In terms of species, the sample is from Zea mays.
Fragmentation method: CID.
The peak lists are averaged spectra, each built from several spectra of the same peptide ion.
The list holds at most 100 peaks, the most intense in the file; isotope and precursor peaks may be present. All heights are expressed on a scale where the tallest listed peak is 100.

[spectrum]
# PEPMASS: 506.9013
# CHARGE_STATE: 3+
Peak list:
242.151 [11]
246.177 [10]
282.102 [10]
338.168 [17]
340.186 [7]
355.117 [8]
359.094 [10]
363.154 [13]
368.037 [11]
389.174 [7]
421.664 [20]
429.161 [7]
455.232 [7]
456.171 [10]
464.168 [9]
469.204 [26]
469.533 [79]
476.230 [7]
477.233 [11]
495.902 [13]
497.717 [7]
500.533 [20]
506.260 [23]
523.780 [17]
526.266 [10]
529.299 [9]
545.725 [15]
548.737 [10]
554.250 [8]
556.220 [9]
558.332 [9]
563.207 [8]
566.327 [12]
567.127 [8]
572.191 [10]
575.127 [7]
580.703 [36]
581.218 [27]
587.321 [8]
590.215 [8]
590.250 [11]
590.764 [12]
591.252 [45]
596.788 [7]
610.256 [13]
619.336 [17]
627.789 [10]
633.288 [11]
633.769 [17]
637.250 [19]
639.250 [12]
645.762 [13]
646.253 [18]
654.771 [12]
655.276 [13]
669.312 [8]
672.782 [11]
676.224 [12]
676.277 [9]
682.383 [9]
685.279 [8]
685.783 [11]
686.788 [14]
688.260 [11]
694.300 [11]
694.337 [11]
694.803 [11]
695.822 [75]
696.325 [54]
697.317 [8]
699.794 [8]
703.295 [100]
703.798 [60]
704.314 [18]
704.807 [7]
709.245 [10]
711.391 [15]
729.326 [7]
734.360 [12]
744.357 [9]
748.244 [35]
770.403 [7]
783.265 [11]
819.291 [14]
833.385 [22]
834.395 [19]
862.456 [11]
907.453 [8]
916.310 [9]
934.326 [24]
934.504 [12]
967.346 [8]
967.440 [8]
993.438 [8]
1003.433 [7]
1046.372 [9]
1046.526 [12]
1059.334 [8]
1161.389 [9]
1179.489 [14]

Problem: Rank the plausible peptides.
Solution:
1. LPEWC(+57.02)NKDDDVK: 99%

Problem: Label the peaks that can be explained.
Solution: 246.177 y2, 476.230 y4, 591.252 y5, 833.385 y7, 1179.489 y9, 590.250 y9++, 654.771 y10++, 703.295 y11++, 469.204 y11+++, 340.186 b3, 526.266 b4, 637.250 b10++, 686.788 b11++, 645.762 y10-H2O++, 646.253 y10-NH3++, 694.300 y11-H2O++, 655.276 y10++ 13C, 694.803 y11-H2O++ 13C, 703.798 y11++ 13C, 834.395 y7 13C